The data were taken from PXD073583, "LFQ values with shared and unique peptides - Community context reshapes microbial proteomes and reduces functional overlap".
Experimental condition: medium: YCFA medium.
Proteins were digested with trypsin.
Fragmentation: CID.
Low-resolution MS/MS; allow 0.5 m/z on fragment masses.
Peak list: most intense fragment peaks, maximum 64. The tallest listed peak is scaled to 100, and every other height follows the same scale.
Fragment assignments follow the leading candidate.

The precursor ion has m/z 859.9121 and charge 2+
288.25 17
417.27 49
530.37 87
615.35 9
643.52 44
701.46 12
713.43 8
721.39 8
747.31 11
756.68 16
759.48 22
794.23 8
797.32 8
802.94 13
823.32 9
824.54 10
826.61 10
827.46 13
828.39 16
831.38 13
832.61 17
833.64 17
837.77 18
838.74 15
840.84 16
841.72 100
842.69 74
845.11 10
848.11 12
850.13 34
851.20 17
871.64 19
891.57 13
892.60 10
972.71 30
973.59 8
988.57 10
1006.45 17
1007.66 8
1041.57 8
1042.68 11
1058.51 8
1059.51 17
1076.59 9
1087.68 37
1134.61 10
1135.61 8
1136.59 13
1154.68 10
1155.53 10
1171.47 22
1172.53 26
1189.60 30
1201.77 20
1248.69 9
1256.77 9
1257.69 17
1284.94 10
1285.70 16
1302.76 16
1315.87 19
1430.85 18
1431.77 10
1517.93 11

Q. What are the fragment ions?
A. 288.25 = y2 +LR, 417.27 = y3 +E, 530.37 = y4 +I, 643.52 = y5 +I, 756.68 = y6 +L, 871.64 = y7 +D, 972.71 = y8 +T, 1087.68 = y9 +D, 1201.77 = y10 +N, 1315.87 = y11 +N, 1430.85 = y12 +D, 1517.93 = y13 +S, 759.48 = y13++, 802.94 = y14++ +S, 747.31 = b7, 1076.59 = b10 +TDL, 1189.60 = b11 +I, 1302.76 = b12 +I, 615.35 = b6-NH3, 831.38 = b8-NH3, 1058.51 = b10-H2O, 1059.51 = b10-NH3, 1172.53 = b11-NH3, 1285.70 = b12-NH3, 973.59 = y8 iso1

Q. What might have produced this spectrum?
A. NSSDNNDTDLIIELR
Confidence: 0.99

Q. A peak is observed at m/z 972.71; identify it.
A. m/z 972.71, ion y8, the last 8 residues (TDLIIELR), charge 1+.

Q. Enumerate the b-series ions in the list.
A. b7, b10, b11 and b12.

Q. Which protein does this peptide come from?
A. Pyridinium-3,5-bisthiocarboxylic acid mononucleotide nickel insertion protein (larC, A0A1M6FAZ8, Butyrivibrio fibrisolvens), residues 323 to 337.

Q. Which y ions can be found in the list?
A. y2, y3, y4, y5, y6, y7, y8, y9, y10, y11, y12, y13 and y14.